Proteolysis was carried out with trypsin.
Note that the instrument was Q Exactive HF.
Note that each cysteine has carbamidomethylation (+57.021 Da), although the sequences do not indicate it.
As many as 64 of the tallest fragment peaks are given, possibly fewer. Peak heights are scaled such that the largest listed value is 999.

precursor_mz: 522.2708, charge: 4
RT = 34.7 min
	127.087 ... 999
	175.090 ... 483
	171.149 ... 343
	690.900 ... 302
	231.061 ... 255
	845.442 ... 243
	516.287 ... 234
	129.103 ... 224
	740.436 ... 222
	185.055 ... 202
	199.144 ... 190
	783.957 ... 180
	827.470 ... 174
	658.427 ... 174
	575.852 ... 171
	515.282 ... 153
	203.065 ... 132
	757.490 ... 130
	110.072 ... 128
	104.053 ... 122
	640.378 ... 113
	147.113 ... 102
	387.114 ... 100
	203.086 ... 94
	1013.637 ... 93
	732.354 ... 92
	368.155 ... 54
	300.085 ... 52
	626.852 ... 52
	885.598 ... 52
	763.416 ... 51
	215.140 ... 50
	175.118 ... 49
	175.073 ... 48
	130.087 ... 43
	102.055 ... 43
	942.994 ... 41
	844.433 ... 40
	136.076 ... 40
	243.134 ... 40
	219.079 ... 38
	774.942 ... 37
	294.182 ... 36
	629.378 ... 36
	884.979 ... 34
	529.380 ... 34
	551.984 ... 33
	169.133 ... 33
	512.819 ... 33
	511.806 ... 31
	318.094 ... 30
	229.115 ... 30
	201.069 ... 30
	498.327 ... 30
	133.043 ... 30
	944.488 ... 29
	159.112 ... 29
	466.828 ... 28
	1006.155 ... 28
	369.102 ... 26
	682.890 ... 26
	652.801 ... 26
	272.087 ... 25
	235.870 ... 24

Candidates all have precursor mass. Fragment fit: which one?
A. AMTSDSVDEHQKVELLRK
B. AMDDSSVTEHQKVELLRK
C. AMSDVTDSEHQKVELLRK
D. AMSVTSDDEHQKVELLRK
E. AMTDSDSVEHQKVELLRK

Candidate B: AMDDSSVTEHQKVELLRK.

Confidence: 0.99
Fragment assignments: imm. E = 102.055, imm. M = 104.053, imm. H = 110.072, y1-H2O = 129.103, y1-NH3 = 130.087, y1 = 147.113, a2 = 175.090, b2 = 203.086, int. DDS-H2O = 300.085, int. DDS = 318.094, int. TEH = 368.155, y8-H2O^2 = 498.327, y4 = 529.380, y14^3 = 551.984, y9^2 = 575.852, y10^2 = 640.378, y5 = 658.427, y11^2 = 690.900, y12^2 = 740.436, y6 = 757.490, y13-H2O^2 = 774.942, y13^2 = 783.957, y14^2 = 827.470, y15^2 = 884.979, y7 = 885.598, y8 = 1013.637